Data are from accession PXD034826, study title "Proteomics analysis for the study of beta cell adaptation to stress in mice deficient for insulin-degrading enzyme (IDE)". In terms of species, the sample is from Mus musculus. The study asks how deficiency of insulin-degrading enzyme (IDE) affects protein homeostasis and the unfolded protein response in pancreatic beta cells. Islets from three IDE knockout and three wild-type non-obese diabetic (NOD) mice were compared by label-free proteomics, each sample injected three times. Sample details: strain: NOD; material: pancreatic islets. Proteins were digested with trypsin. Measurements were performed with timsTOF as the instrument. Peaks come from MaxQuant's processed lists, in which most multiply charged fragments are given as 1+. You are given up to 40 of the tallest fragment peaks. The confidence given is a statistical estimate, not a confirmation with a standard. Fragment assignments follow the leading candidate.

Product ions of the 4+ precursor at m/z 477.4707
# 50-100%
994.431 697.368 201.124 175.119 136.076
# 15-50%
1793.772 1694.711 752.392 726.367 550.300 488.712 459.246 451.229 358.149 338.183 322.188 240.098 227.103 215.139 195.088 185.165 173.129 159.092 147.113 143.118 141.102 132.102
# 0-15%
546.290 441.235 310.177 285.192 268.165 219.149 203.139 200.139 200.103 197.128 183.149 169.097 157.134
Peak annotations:
m/z 136.08: imm(Y)
m/z 175.12: y1+
m/z 185.17: a2+
m/z 358.15: internal YGH
m/z 546.29: y4+
m/z 1694.71: y14+
m/z 1793.77: y15+
Best hit: IVYGHLDDPANQEIER with a calcium ion in place of two protons (+37.947 Da) (unlocalised) (confidence 40%) or something unlisted (confidence 60%)